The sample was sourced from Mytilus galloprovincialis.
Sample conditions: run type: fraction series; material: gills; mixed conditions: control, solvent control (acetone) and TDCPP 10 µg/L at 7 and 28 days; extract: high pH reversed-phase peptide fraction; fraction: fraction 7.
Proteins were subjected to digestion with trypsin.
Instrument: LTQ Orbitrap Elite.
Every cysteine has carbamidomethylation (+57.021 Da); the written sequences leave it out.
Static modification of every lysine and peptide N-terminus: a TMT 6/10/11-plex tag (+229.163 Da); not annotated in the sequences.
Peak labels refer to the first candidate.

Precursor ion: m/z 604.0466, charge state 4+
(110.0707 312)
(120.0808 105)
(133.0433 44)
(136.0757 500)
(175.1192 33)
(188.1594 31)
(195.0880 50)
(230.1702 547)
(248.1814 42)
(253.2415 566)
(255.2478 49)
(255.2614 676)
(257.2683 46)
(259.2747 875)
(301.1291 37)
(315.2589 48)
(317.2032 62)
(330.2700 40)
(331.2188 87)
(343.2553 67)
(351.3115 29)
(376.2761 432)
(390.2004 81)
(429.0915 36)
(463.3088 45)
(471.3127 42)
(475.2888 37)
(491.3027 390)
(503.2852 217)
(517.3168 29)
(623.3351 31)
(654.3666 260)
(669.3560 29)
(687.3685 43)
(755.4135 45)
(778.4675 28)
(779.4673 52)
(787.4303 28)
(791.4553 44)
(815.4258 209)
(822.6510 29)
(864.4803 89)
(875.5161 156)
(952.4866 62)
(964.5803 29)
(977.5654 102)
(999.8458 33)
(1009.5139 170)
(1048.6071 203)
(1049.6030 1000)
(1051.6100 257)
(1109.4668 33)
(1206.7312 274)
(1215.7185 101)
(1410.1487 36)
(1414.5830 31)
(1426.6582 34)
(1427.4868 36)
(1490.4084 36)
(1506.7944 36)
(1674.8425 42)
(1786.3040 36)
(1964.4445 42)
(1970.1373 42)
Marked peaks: 376.2761 -> y1; 491.3027 -> y2; 654.3666 -> y3; 755.4135 -> y4; 390.2004 -> b1; 503.2852 -> b2; 687.3685 -> b4; 815.4258 -> b5; 952.4866 -> b6; 1009.5139 -> b7; 669.3560 -> b4-H2O; 475.2888 -> a2; 787.4303 -> a5; 110.0707 -> imm H; 120.0808 -> imm F; 133.0433 -> imm C(cam); 136.0757 -> imm Y; 230.1702 -> whole tag
Suggested sequence: CLPSQHGHYFDSTYDK, probability 99%
Chemical formula: C102[13C]8H159N25[15N]2O32S | Calculated monoisotopic mass: 2412.1574 Da | Backbone bonds with an ion: 10 of 15 | Protein match: Uncharacterized protein (MGAL_10B030467, A0A8B6CKW7) | Taxon: Mytilus galloprovincialis | Precursor neutral mass: 2412.157 Da | Stretches of unproven order: P3-S4, H8-S12